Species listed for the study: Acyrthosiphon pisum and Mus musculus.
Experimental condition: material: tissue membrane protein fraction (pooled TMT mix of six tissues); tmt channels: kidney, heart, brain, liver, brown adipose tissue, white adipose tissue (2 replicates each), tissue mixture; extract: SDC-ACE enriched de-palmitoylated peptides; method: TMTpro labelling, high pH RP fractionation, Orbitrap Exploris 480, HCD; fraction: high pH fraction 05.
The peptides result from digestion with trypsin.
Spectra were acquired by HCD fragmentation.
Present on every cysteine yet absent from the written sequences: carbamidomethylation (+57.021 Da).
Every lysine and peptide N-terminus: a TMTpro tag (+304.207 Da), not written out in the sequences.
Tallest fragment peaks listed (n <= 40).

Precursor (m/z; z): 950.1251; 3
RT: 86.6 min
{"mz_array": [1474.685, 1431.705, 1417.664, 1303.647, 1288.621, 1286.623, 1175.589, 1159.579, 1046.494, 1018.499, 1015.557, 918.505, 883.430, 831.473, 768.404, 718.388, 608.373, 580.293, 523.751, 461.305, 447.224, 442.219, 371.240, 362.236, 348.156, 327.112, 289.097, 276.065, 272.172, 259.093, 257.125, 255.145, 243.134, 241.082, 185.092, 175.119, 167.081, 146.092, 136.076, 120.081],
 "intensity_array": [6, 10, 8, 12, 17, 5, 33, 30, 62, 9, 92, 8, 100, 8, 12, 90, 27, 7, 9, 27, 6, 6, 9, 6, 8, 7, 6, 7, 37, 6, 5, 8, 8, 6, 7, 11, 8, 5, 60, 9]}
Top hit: GVFCDYLEEGAQCPSLPSYVPR, probability 99%
Modified residues: only the fixed ones | Theoretical neutral mass: 2847.3532 Da | Precursor mass error: +0.1 ppm | Share of listed intensity explained: 96% | Bonds covered: 19 of 21 | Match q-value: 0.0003 | Protein: UDP-glucuronosyltransferase 1A9 (Ugt1a9, Q62452) | Species: Mus musculus | Residues the ladder does not order: P17-Y19
Identified fragments:
120.081,imm(F)
136.076,imm(Y)
167.081,int PS-18
175.119,y1
185.092,int PS
241.082,int EE-18
243.134,int LE
255.145,y2-17
257.125,int GAQ
259.093,int EE
272.172,y2
276.065,int CD
289.097,int QC
348.156,int PSY
362.236,b1
371.240,y3
447.224,int PSYV
461.305,b2
608.373,b3
718.388,y6
768.404,b4
831.473,y7
883.430,b5
918.505,y8
1015.557,y9
1018.499,a6
1046.494,b6
1159.579,b7
1175.589,y10
1286.623,y11-17
1288.621,b8
1303.647,y11
1417.664,b9
1431.705,y13
1474.685,b10